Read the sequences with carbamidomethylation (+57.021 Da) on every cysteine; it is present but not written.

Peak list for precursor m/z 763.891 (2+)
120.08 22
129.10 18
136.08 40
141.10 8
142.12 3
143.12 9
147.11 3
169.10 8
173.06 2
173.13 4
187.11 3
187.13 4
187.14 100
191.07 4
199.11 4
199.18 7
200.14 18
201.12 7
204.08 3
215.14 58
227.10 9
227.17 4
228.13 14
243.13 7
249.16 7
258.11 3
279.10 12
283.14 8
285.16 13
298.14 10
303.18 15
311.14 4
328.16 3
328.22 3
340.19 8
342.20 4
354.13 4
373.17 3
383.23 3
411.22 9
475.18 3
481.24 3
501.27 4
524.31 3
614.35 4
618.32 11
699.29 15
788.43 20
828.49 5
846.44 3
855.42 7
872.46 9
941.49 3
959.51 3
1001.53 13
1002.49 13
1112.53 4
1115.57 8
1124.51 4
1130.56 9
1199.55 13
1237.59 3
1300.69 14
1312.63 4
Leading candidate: TIISGDKLPTFYDG [90%]
PTMs: none | Explained intensity: 51% | Bond coverage: 6 of 13 | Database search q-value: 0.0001 | Protein match: Proteasome subunit beta (TRIADDRAFT_37861, B3RZQ4) | Neutral mass: 1525.767 Da | Order not fixed by the main ion series: T1-I2, G5-L8, P9-F11, D13-G14
Matched peaks:
mz,ion
120.08,immonium F
136.08,immonium Y
173.06,y2-H2O+
173.13,int. IS-CO
187.14,a2+
191.07,y2+
199.11,int. PT
199.18,int. II-CO
201.12,int. IS
215.14,b2+
227.17,int. II
279.10,int. YD
283.14,int. FY-CO
311.14,int. FY
328.22,b3+
354.13,y3+
373.17,int. ISGD
699.29,y6+
828.49,b8+
1112.53,y10+
1199.55,y11+
1312.63,y12+

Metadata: This one is from Trichoplax sp. H2. Recorded for this sample: material: whole animals. The protease used was trypsin. Note that the data were acquired on Q Exactive with HCD fragmentation.